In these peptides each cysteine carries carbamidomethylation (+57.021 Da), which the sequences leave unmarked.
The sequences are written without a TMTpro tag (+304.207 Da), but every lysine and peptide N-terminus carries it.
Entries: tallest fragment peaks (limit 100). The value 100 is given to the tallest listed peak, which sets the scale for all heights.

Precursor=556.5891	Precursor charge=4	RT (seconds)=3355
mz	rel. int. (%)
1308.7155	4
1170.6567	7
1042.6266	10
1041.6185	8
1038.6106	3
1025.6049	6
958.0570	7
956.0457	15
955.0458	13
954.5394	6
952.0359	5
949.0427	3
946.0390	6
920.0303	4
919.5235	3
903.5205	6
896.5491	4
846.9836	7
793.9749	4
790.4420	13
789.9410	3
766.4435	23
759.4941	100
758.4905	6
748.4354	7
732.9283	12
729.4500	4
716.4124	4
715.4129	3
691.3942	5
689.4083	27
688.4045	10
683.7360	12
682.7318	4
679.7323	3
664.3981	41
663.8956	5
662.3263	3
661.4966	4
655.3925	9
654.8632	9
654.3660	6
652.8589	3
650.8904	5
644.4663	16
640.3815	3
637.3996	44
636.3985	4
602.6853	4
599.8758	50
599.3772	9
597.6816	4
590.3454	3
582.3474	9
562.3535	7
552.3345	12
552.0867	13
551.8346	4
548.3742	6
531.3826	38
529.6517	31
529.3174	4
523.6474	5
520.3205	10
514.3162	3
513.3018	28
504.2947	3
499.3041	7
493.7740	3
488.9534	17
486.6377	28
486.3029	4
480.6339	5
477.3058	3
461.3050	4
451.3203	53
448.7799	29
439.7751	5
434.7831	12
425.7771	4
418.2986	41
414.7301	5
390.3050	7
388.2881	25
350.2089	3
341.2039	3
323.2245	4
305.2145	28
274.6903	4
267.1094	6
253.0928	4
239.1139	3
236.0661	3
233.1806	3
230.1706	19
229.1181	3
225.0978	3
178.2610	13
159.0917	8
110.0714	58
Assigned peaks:
ion	m/z
y1+ +K	451.3203
y2+ +W	637.3996
y3+ +E	766.4435
y4++ +K	599.8758
y5++ +E	664.3981
y6++ +H	732.9283
y6+++	488.9534
y7++ +D	790.4420
y8++ +L	846.9836
y9++ +I	903.5205
y9+++	602.6853
b1+ +I	418.2986
b2+ +I	531.3826
b3+ +L	644.4663
b4+ +D	759.4941
b5+ +H	896.5491
b5++	448.7799
b6+ +E	1025.6049
b6++	513.3018
b7++ +K	729.4500
b7+++	486.6377
b8++ +E	793.9749
b8+++	529.6517
y3-H2O+	748.4354
y5-H2O++	655.3925
b5-H2O++	439.7751
b6-H2O++	504.2947
a1+	390.3050
parent-H2O++++	552.0867
parent-NH3++++	552.3345
DH-CO internal	225.0978
LD internal	229.1181
HE-CO internal	239.1139
DH internal	253.0928
HE internal	267.1094
EK internal	562.3535
EKE internal	691.3942
immonium H	110.0714
immonium W	159.0917
whole tag	305.2145
Peptide candidates:
#1 IILDHEKEWK [firm, 99%]
Chemical formula: C85[13C]21H170N18[15N]6O26
Monoisotopic mass: 2222.3245 Da
Precursor error: +1.3 ppm
From protein: Arginine--tRNA ligase, cytoplasmic (Rars1, Q9D0I9)
Residues: 564-573
Stretches of unproven order: none

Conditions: The sample originates from Mus musculus. Recorded for this sample: material: heart. Peptides were produced with trypsin as the protease. Instrument = Orbitrap Fusion Lumos; fragmentation = HCD.